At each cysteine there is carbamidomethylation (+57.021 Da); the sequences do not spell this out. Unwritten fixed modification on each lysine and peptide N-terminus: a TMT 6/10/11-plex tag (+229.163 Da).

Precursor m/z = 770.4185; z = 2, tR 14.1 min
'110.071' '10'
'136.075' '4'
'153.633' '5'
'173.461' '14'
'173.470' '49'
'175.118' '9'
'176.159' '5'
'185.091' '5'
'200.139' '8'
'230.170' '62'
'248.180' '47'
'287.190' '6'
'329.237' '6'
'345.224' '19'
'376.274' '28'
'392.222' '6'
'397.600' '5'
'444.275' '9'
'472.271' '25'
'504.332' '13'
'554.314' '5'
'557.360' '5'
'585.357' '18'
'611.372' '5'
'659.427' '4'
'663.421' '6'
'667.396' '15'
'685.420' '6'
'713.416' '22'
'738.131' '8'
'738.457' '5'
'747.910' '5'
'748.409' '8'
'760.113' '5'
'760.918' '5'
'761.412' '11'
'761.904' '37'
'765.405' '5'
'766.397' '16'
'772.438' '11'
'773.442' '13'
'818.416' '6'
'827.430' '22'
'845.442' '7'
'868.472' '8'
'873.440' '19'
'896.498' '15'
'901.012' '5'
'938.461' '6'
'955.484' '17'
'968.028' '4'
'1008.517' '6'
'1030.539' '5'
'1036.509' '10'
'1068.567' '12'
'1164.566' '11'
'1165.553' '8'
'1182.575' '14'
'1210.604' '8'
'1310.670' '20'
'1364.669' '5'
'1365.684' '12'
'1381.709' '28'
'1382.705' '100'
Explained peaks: y1 (376.274); y2 (504.332); y3 (667.396); y4 (827.430); y5 (955.484); y6 (1068.567); b1 (287.190); b3 (472.271); b4 (585.357); b5 (713.416); b6 (873.440); b7 (1036.509); b8 (1164.566); y5-17 (938.461); a3 (444.275); a4 (557.360); a5 (685.420); a6 (845.442); a7 (1008.517); prec-18^2+ (761.412); prec-17^2+ (761.904); Imm-Y (136.075); tag ion (230.170)
Top candidate: GGQLQCYQK (99%)
Molecular formula: C61[13C]8H112N16[15N]2O19S | Explained intensity: 41% | Backbone bonds with an ion: 7 of 8 | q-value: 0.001 | Neutral mass: 1538.822 Da | Residues the ladder does not order: G2-Q3

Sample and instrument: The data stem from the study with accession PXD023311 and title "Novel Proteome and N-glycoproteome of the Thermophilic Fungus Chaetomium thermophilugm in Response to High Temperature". Sampled organism(s): Thermochaetoides thermophila. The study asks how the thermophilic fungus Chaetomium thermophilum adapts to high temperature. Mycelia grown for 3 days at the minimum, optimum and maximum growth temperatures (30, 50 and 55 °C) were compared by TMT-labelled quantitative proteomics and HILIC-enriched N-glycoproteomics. Sample conditions: strain: CGMCC 3.17990; material: mycelium; medium: CCM medium; time: 3 days growth; temperature: 30, 50 and 55 °C mixed in one TMT set; fraction: 13. The digesting enzyme was trypsin. Instrument: Q Exactive Plus (fragmentation by HCD).